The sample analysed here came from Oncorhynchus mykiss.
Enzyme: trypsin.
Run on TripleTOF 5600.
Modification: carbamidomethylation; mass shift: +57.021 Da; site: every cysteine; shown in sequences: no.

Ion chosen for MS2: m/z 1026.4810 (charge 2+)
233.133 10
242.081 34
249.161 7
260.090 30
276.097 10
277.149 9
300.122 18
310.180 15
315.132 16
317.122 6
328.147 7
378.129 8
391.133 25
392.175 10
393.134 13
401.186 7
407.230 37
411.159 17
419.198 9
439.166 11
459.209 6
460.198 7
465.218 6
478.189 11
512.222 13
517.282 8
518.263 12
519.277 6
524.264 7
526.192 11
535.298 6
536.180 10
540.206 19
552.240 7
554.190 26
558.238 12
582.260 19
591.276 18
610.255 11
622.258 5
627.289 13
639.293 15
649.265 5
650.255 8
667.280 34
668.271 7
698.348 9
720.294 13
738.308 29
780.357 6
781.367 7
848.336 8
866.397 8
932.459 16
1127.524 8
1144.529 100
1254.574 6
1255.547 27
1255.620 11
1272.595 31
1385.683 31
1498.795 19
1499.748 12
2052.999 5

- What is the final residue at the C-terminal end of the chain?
  The residue is lysine (K).

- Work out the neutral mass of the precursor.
  The value is 2050.947 Da, the product of (m/z − 1.00728) and 2.

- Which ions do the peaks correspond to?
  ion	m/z
b3-H2O	242.081
b3	260.090
int PDS	300.122
y2	310.180
b4	391.133
y3	407.230
int SGMY	439.166
int GMYL	465.218
y4-H2O	517.282
y4-NH3	518.263
y4	535.298
b5-H2O	536.180
b5	554.190
int PDSFY	610.255
b6-H2O	649.265
b6	667.280
y5	698.348
b7	780.357
y7	932.459
y9-NH3	1127.524
y9	1144.529
y10-H2O	1254.574
y10-NH3	1255.547
y10	1272.595
y11	1385.683
y12	1498.795

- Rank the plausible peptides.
  DSGMYLIQPDSFYQPYK
Conf.: 90%

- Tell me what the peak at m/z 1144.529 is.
  That peak, m/z 1144.529, is y9: the last 9 residues (PDSFYQPYK), charge 1+.

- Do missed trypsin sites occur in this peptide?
  No, none.

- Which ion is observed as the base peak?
  Identity of m/z 1144.529: y9 - the last 9 residues (PDSFYQPYK), charge 1+.

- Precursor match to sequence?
  The calculated m/z comes out at 1026.4746, for an error of +6.2 ppm.